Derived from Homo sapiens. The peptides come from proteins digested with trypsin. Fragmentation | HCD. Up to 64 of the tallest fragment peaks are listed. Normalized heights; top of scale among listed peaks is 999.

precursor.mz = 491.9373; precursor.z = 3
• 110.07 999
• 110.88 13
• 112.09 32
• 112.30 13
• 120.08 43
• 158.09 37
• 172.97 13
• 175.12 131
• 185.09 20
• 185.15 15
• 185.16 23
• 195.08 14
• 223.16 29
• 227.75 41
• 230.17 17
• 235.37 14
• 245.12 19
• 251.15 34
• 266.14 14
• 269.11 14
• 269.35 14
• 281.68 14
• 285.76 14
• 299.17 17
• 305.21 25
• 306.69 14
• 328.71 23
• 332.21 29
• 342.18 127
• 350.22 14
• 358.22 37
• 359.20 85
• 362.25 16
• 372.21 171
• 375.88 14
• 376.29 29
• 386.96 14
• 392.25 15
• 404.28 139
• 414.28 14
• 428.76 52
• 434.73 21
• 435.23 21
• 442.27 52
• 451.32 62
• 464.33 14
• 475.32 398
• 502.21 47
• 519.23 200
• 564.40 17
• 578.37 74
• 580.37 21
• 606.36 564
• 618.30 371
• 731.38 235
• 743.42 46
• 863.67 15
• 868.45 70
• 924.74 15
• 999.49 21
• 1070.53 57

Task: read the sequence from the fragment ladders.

The precursor ion at m/z 491.9373 carries charge 3+, so its neutral mass is 1472.790 Da.

Starting from water plus a proton (19.018), the y series reads from the C-terminus:
y1 175.12: +156.10 = R
y3 359.20: +184.08 = possibly P + S (order not shown)
y4 519.23: +160.03 = C(+57.02)
y5 618.30: +99.07 = V
y6 731.38: +113.08 = L/I
y7 868.45: +137.07 = H
y8 999.49: +131.04 = M
y9 1070.53: +71.04 = A
Difference between MH+ and the last y ion: 403.27 = V with the terminal +304.21

b ions, from the N-terminus, starting at a proton (1.007):
b1 404.28: +403.27 = V with the terminal +304.21
b2 475.32: +71.04 = A
b3 606.36: +131.04 = M
b4 743.42: +137.06 = H

Partial sequence: (tmtpro)-VAMHLVC(cam)[gap 184.08]R. L is written for L/I.

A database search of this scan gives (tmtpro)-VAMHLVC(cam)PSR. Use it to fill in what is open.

The gap of 184.08 is PS, calculated 184.085.
Total: 1472.792 Da calculated, 1472.790 Da from the precursor.

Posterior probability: 0.99
Peak assignments: 110.07 imm(H) | 606.36 b3+ | 475.32 b2+ | 618.30 y5+ | 731.38 y6+ | 519.23 y4+ | 372.21 b4++ | 404.28 b1+ | 175.12 y1+ | 342.18 y3-NH3+ | 359.20 y3+ | 578.37 a3+ | 868.45 y7+ | 1070.53 y9+ | 428.76 b5++ | 502.21 y4-NH3+ | 743.42 b4+ | 158.09 y1-NH3+ | 251.15 internal HL | 112.09 imm(R-NH3) | 223.16 internal HL-CO | 376.29 a1+ | 305.21 tag ion | 435.23 y7++ M+1 | 999.49 y8+ | 434.73 y7++ | 185.09 internal PS | 245.12 y2-NH3+ | 269.11 internal MH | 350.22 internal HLV